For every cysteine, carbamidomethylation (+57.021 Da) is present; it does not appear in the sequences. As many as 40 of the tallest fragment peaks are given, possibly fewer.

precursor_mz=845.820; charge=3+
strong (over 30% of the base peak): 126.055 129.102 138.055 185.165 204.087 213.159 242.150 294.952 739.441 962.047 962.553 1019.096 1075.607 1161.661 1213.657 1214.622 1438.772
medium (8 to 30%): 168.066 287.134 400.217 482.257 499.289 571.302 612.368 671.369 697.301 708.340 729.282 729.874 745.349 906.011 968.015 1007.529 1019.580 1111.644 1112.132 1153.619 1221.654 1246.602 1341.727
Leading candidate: VITANILQLQVKPSANDQELLVK selected as M+1
Posterior probability: 30%
Alternative assignments: VITANILQ[+0.9840]LQVKPSANDQELLVK, 30%; VITANILQLQ[+0.9840]VKPSANDQELLVK, 25%
From protein: BPI fold-containing family B member 1 (BPIFB1, Q8TDL5) | Location: 89-111 | Species: Homo sapiens | Measured neutral mass: 2534.438 Da (M+1 peak)
Peak identities, taking the likeliest candidate: y11 (1213.657), y12 (1341.727), y12^2 (671.369), y17^2 (962.047), y19^2 (1075.607), y21^2 (1161.661), b2 (213.159), b5 (499.289), b6 (612.368), y1-18 (129.102), b5-17 (482.257), a2 (185.165), internal TAN (287.134), internal ITAN (400.217), y17^2 iso1 (962.553)

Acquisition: This sample is of Homo sapiens origin. enzyme=trypsin. Precursor fragmentation: HCD.